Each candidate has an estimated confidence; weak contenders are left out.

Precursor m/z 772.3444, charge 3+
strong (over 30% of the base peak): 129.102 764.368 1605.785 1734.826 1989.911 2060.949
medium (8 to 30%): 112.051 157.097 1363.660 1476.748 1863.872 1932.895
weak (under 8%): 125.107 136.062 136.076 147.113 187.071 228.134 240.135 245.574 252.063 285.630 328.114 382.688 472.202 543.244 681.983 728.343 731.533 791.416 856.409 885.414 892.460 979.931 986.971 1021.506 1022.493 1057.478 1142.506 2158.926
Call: GVAGS[+79.9663]EEELDNIEKPSFSNGR
Match probability: 99%
Other contenders: n/a
Formula: C93H148N27O40P; Error: -0.0 ppm; Matched intensity: 86%; Bond coverage: 10 of 20; Protein match: Uncharacterized protein (A0A913XLF3); Position in protein: 180-200; Species: Exaiptasia diaphana; Precursor neutral mass: 2314.011 Da; Stretches of unproven order: G1-V2, G4-S5, D10-I12, P15-R21
Peaks accounted for: y18-H3PO4 = 1989.91 | y19-H3PO4 = 2060.95 | y7 = 764.37 | a2 = 129.10 | y14 = 1605.79 | y15 = 1734.83 | y17-H3PO4 = 1932.90 | y12 = 1363.66 | b2 = 157.10 | y13 = 1476.75 | y16 = 1863.87 | b3 = 228.13 | y19 = 2158.93 | y9 = 1021.51 | int ELDN = 472.20 | y7++ = 382.69 | y8 = 892.46

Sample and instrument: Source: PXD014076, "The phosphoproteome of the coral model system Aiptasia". The sample analysed here came from Exaiptasia diaphana. Experimental condition: material: whole anemones; extract: TiO2 phosphopeptide enrichment after high pH fractionation. The digest was prepared with trypsin. Charge deconvolution was applied to those fragments whose charge was readable.